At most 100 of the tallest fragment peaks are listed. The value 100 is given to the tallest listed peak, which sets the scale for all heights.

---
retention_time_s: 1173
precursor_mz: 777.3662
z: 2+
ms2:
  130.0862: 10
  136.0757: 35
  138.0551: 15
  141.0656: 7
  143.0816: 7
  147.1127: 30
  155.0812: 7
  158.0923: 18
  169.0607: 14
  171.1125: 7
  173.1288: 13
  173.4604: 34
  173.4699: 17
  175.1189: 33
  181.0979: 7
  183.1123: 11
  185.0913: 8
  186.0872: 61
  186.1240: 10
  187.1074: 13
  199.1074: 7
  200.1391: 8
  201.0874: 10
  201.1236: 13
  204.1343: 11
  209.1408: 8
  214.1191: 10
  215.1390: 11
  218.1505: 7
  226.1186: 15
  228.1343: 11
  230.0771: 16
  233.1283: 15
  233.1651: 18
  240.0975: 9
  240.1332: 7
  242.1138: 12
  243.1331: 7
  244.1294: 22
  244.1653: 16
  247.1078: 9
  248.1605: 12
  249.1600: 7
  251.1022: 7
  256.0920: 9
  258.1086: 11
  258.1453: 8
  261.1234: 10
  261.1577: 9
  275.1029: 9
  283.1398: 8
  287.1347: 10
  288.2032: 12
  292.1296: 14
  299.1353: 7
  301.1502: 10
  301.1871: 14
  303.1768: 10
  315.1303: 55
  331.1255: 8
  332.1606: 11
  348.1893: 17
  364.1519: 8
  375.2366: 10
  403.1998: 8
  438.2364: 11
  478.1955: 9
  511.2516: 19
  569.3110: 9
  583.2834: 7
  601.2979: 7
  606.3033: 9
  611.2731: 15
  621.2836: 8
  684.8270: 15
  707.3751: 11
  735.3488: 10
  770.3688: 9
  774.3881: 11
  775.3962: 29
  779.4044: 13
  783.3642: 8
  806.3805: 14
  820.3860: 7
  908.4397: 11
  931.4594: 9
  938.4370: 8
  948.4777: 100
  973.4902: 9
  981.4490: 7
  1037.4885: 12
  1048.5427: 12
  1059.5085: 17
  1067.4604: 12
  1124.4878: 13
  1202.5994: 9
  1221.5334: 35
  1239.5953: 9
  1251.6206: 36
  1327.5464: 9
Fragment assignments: [(147.1127, "y1 +K"), (261.1577, "y2 +N"), (348.1893, "y3 +S"), (511.2516, "y4 +Y"), (707.3751, "y6 +PV"), (948.4777, "y9 +PGS"), (1239.5953, "y11 +YQ"), (684.8270, "y12 2+ +E"), (186.0872, "b2 +NA"), (315.1303, "b3 +E"), (478.1955, "b4 +Y"), (130.0862, "y1-NH3"), (244.1294, "y2-NH3"), (931.4594, "y9-NH3"), (1059.5085, "y10-NH3"), (169.0607, "b2-NH3"), (158.0923, "a2"), (287.1347, "a3"), (242.1138, "PGS internal"), (283.1398, "QPG internal"), (364.1519, "AEY internal"), (438.2364, "PGSPV internal"), (601.2979, "PGSPVY internal"), (136.0757, "immonium Y")]
Best match: NAEYQPGSPVYSNK
Match probability: 99%
Modified residues: none | Formula: C68H100N18O24 | Monoisotopic mass: 1552.7158 Da | Matched intensity: 36% | Cleavages seen: 9 of 13 | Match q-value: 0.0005 | Observed mass: 1552.718 Da | Residues the ladder does not order: N1-A2, P6-S8, P9-V10

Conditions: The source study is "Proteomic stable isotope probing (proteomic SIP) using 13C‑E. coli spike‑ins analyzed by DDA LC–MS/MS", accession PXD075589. The proteins underwent trypsin digestion. Spectra from Orbitrap Fusion, fragmentation method HCD.